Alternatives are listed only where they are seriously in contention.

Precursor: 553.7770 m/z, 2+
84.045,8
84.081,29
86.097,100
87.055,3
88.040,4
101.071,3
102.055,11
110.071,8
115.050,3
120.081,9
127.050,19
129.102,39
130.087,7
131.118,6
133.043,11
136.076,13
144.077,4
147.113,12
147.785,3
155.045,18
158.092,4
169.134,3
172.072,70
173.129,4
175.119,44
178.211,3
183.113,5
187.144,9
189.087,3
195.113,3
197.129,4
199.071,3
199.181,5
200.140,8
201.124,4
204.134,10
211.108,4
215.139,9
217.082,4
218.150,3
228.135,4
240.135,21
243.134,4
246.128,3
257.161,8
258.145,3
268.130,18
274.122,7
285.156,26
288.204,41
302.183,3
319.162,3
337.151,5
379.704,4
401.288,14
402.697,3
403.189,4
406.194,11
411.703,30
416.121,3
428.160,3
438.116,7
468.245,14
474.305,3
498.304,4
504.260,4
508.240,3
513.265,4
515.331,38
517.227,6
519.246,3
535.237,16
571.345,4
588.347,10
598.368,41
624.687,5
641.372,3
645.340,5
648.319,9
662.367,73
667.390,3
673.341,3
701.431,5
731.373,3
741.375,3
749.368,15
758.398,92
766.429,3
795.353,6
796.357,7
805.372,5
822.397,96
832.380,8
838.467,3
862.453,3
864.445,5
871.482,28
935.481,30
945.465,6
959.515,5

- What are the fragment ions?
  imm. L/I = 86.097, y7 = 822.397, y1-H2O = 129.102, y7 2+ = 411.703, y8 = 935.481, imm. K-NH3 = 84.081, y8 2+ = 468.245, y1 = 147.113, imm. E = 102.055, imm. F = 120.081, imm. E-H2O = 84.045, y1-NH3 = 130.087, y7-NH3 = 805.372, y7-NH3 2+ = 403.189, y7-H2O 2+ = 402.697, y3 = 319.162, imm. N = 87.055

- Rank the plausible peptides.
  {"(ac)-ELENLFGN(deam)K": "85%", "none of these": "15%"}